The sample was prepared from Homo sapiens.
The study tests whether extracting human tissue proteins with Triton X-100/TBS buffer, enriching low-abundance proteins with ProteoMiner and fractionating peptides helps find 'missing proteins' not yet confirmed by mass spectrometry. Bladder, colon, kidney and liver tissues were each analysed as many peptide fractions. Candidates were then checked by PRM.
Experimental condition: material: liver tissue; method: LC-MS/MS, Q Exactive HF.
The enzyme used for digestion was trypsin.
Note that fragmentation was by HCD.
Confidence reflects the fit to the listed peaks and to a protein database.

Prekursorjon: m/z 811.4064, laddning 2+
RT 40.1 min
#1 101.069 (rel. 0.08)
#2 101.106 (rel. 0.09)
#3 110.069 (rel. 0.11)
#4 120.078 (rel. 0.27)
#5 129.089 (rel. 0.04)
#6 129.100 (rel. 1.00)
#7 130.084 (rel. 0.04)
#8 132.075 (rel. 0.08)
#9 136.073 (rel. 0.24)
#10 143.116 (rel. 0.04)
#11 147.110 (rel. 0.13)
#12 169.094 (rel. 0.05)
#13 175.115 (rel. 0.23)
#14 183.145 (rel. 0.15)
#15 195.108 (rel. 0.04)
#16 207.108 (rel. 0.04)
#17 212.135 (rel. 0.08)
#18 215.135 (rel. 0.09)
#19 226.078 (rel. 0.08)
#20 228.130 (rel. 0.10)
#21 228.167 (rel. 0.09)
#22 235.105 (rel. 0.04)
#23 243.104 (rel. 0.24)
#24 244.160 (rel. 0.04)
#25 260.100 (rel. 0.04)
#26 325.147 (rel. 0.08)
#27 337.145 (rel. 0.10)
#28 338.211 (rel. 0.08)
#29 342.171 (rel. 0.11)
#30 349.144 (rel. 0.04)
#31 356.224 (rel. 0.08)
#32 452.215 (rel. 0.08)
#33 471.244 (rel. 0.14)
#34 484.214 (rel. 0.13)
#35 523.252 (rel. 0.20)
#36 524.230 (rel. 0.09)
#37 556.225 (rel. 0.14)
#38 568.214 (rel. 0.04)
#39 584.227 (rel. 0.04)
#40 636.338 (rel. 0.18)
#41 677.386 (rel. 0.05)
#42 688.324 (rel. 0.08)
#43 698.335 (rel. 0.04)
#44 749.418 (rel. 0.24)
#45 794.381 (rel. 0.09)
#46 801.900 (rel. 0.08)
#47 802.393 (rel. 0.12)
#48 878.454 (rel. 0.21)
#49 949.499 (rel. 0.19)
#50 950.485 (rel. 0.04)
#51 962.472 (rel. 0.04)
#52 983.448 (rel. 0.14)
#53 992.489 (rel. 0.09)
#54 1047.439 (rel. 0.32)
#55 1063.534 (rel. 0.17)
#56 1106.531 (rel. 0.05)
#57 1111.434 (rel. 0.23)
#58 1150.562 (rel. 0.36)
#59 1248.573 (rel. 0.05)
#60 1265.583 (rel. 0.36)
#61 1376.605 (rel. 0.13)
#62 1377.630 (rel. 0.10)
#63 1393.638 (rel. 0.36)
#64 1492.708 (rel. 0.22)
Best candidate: KVQDSNAEILANYR with an M+1 precursor, probable, 90%
PTMs: none
Calculated monoisotopic mass: 1619.8267 Da
Matched intensity: 47%
Backbone bonds with an ion: 12 of 13
Protein: Uveal autoantigen with coiled-coil domains and ankyrin repeats (UACA, Q9BZF9)
Order taken from the database: N12-Y13
Marked peaks: y12 = 1393.638, y10 = 1150.562, y11 = 1265.583, Y immonium = 136.073, y6 = 749.418, y1 = 175.115, y13 = 1492.708, y7 = 878.454, y4 = 523.252, y8 = 949.499, y5 = 636.338, y9 = 1063.534, b4 = 471.244, y12-NH3 = 1376.605, prec-NH3^2 = 802.393, a1 = 101.106, b2 = 228.167, Q immonium = 101.069, prec-H2O^2 = 801.900, b3 = 356.224, y12-H2O^2 = 688.324, b3-H2O = 338.211, y3 = 452.215, y11-NH3 = 1248.573, internal-ANY = 349.144